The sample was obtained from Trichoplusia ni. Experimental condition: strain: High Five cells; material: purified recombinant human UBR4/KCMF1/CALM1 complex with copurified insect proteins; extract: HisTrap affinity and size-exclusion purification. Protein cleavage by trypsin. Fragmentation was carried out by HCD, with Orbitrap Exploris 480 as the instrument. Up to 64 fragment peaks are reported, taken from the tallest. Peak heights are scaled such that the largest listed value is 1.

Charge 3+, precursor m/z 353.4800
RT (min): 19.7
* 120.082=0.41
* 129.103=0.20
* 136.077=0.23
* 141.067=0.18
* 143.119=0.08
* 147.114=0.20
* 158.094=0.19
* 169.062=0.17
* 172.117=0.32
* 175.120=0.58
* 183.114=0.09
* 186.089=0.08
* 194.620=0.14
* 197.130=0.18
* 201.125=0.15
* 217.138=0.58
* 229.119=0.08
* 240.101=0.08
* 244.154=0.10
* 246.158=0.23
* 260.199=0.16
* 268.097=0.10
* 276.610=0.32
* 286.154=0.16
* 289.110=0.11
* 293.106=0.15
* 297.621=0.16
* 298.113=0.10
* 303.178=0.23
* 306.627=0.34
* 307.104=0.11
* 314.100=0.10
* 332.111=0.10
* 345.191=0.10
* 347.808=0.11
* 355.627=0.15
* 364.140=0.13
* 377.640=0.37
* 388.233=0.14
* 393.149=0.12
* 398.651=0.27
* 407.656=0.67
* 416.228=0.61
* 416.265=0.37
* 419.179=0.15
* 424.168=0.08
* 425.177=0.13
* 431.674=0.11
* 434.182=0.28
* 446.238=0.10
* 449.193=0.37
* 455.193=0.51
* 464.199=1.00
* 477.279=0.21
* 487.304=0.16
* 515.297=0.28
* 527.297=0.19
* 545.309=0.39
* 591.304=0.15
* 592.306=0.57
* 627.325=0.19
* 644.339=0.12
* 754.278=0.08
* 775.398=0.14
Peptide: MLSDQAEAR with a calcium ion in place of two protons (+37.947 Da) (unlocalised) (0.90)
From protein: Ribosomal protein L19 (LOC113496638, A0A7E5VTX2); Residues: 154-162; Neutral mass: 1057.418 Da
Explained peaks:
* 120.082=0.41 unknown
* 129.103=0.20 unknown
* 136.077=0.23 unknown
* 141.067=0.18 unknown
* 143.119=0.08 unknown
* 147.114=0.20 unknown
* 158.094=0.19 y1-NH3
* 169.062=0.17 unknown
* 172.117=0.32 unknown
* 175.120=0.58 y1
* 183.114=0.09 unknown
* 186.089=0.08 unknown
* 194.620=0.14 unknown
* 197.130=0.18 unknown
* 201.125=0.15 unknown
* 217.138=0.58 a2
* 229.119=0.08 unknown
* 240.101=0.08 unknown
* 244.154=0.10 unknown
* 246.158=0.23 y2
* 260.199=0.16 unknown
* 268.097=0.10 unknown
* 276.610=0.32 unknown
* 286.154=0.16 unknown
* 289.110=0.11 unknown
* 293.106=0.15 unknown
* 297.621=0.16 unknown
* 298.113=0.10 unknown
* 303.178=0.23 unknown
* 306.627=0.34 unknown
* 307.104=0.11 unknown
* 314.100=0.10 unknown
* 332.111=0.10 unknown
* 345.191=0.10 unknown
* 347.808=0.11 precursor-NH3^3
* 355.627=0.15 y6-NH3^2
* 364.140=0.13 y6^2
* 377.640=0.37 unknown
* 388.233=0.14 unknown
* 393.149=0.12 unknown
* 398.651=0.27 y7-H2O^2
* 407.656=0.67 y7^2
* 416.228=0.61 unknown
* 416.265=0.37 unknown
* 419.179=0.15 unknown
* 424.168=0.08 unknown
* 425.177=0.13 unknown
* 431.674=0.11 unknown
* 434.182=0.28 unknown
* 446.238=0.10 y4
* 449.193=0.37 unknown
* 455.193=0.51 y8-H2O^2
* 464.199=1.00 y8^2
* 477.279=0.21 unknown
* 487.304=0.16 unknown
* 515.297=0.28 unknown
* 527.297=0.19 unknown
* 545.309=0.39 unknown
* 591.304=0.15 unknown
* 592.306=0.57 unknown
* 627.325=0.19 unknown
* 644.339=0.12 unknown
* 754.278=0.08 unknown
* 775.398=0.14 unknown